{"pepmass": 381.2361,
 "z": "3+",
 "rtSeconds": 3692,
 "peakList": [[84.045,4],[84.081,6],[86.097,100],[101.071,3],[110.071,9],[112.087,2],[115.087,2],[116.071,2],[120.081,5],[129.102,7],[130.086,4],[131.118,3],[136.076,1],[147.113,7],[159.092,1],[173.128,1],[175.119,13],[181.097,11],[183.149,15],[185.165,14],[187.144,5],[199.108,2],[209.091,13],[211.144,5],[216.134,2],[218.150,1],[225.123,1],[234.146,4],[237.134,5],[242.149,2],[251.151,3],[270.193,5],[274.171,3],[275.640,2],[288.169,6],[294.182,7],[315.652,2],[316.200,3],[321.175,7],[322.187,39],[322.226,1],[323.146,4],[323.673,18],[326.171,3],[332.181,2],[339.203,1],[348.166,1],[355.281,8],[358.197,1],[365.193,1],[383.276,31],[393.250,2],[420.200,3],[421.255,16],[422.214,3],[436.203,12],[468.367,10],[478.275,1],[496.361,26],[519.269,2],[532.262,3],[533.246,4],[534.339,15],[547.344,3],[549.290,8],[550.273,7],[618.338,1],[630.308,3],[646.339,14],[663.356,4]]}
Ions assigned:
- 147.113: y1 +K
- 234.146: y2 +S
- 321.175: y3 +S
- 436.203: y4 +D
- 549.290: y5 +I
- 646.339: y6 +P
- 323.673: y6^2
- 270.193: b2 +RI
- 383.276: b3 +L
- 496.361: b4 +L
- 129.102: y1-H2O
- 130.086: y1-NH3
- 216.134: y2-H2O
- 532.262: y5-NH3
- 355.281: a3
- 468.367: a4
- 183.149: LP-CO internal
- 211.144: LP internal
- 326.171: PID internal
- 84.081: immonium K-NH3
- 86.097: immonium L/I
- 112.087: immonium R-NH3
Rank 1: RILLPIDSSK
Confidence in the match: 0.99
Precursor error: -0.2 ppm | Explained intensity: 55% | Cleavages seen: 8 of 9 | Protein match: UspA domain-containing protein (NEMVEDRAFT_v1g236573, A7RRQ2) | Location: 11-20 | Protein's organism: Nematostella vectensis | Observed mass: 1140.686 Da | Stretches of unproven order: R1-I2

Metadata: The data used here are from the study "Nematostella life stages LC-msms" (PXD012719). This one is from Nematostella vectensis. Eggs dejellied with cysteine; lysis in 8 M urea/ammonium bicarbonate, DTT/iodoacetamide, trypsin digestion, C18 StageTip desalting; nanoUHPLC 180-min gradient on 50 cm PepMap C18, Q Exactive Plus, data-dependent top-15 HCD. Proteins were cut into peptides with trypsin. Tandem mass spectra were obtained by HCD.